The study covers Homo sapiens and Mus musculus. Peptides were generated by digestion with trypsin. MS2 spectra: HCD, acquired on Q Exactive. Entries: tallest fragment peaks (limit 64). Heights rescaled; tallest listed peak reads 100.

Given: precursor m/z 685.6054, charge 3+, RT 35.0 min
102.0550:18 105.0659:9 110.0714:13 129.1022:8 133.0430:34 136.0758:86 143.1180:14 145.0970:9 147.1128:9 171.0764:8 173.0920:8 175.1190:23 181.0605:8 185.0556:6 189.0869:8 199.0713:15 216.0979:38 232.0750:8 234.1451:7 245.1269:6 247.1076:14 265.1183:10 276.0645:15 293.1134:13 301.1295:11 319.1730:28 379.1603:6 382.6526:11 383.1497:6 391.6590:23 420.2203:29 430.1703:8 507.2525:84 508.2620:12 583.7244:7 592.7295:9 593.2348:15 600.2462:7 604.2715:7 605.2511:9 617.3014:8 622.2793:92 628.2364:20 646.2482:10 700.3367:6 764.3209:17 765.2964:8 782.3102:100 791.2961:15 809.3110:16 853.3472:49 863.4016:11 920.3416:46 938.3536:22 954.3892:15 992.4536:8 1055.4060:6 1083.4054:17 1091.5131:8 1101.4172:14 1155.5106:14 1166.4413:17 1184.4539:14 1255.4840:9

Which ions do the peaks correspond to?
y1 (175.1190); y3 (319.1730); y4 (420.2203); y5 (507.2525); y6 (622.2793); y7 (782.3102); y7++ (391.6590); y8 (853.3472); y9 (954.3892); b5 (646.2482); b6 (809.3110); b7 (938.3536); b8 (1101.4172); y2-NH3 (245.1269); y6-H2O (604.2715); y6-NH3 (605.2511); y7-H2O++ (382.6526); y7-NH3++ (383.1497); b2-H2O (199.0713); b5-H2O (628.2364); b6-H2O (791.2961); b7-H2O (920.3416); b8-H2O (1083.4054); b9-H2O (1184.4539); b9-H2O++ (592.7295); b10-H2O (1255.4840); a1 (102.0550); a2 (189.0869); internal TA-CO (145.0970); internal TA (173.0920); internal AC(cam) (232.0750); internal YT-H2O (247.1076); internal YT (265.1183); internal C(cam)D (276.0645); internal EY (293.1134); internal YH (301.1295); internal EYH (430.1703); internal EYHY (593.2348); H immonium (110.0714); C(cam) immonium (133.0430); Y immonium (136.0758)

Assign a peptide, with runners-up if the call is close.
1. ESEYHYEYTAC(cam)DSTGSR	confident
Probably mixed in: SQYEVM(ox)AEQNR (2+), giving b2 (216.0979); b3 (379.1603); y5 (617.3014); y7 (863.4016); y8 (992.4536); y9 (1155.5106)